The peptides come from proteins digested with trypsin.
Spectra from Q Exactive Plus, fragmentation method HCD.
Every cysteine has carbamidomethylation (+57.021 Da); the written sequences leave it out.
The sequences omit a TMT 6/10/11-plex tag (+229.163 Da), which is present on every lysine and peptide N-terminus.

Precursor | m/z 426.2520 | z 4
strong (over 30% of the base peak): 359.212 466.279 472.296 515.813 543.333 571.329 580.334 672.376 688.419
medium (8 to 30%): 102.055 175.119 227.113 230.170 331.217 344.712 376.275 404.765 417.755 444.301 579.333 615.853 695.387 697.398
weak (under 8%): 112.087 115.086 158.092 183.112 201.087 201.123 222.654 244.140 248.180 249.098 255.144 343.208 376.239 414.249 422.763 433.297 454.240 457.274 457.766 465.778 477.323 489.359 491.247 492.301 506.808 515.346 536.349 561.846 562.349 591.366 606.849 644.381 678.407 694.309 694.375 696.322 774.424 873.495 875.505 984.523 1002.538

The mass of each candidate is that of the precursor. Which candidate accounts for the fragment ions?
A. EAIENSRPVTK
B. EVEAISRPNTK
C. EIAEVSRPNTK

EIAEVSRPNTK, option C. In terms of matched b and y ions, the counts are 7 for A, 8 for B and 14 for C.

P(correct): 0.99
Peak labels:
102.055  imm E
112.087  imm R-NH3
201.087  internal AE
230.170  whole tag
244.140  internal SR
331.217  a1
343.208  internal VSR
344.712  y4^2
359.212  b1
376.275  y1
414.249  y5-NH3^2
422.763  y5^2
444.301  a2
457.274  y6-H2O^2
457.766  y6-NH3^2
466.279  y6^2
472.296  b2
477.323  y2
506.808  y7-H2O^2
515.813  y7^2
543.333  b3
571.329  y8-H2O^2
580.334  y8^2
591.366  y3
606.849  y9-H2O^2
615.853  y9^2
644.381  a4
672.376  b4
688.419  y4